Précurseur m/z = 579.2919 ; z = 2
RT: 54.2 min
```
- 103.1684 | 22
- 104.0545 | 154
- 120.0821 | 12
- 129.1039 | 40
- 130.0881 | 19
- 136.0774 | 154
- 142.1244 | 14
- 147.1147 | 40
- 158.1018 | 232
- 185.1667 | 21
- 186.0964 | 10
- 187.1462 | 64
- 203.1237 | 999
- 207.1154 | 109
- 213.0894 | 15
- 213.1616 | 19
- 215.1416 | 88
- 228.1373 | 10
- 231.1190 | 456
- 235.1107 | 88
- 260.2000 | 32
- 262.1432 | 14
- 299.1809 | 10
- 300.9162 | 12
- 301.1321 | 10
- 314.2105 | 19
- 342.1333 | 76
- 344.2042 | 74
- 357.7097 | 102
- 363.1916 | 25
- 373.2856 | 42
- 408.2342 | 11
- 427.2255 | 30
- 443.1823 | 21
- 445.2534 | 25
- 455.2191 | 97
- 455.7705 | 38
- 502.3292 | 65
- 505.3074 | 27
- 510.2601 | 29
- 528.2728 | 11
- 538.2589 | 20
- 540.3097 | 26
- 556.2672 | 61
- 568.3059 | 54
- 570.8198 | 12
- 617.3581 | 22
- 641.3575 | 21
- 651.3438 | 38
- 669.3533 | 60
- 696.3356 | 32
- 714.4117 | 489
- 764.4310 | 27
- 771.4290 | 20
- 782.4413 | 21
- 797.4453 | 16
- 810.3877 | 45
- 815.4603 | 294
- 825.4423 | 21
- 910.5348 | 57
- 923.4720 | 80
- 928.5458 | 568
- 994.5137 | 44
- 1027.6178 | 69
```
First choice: YALNWFTDK - very likely
PTMs: none | Theoretical neutral mass: 1156.5553 Da | Error: +12.0 ppm | Matched intensity: 13% | Neutral mass: 1156.569 Da | Residues whose order the peaks leave open: N4-W5
Explained peaks:
F immonium: 120.0821
y1-H2O: 129.1039
y1-NH3: 130.0881
Y immonium: 136.0774
y1: 147.1147
a2: 207.1154
b2: 235.1107
y2: 262.1432
y3: 363.1916
y4: 510.2601
y6: 810.3877
y7: 923.4720
y8: 994.5137
Probable second peptide in the scan: MVLTPDEILK, charge 2, m/z 579.83; its peaks: b2 231.1190, y2 260.2000, b3 344.2042, y3 373.2856, b4 445.2534, y4 502.3292, y5 617.3581, y6 714.4117, y7 815.4603, y8 928.5458, y9 1027.6178

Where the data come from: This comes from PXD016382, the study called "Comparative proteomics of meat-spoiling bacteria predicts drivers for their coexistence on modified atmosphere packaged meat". Sample details: material: bacterial cells; medium: meat simulation medium; time: exponential growth phase. Digestion of the proteins employed trypsin. How were the spectra acquired? On Q Exactive HF-X, using HCD.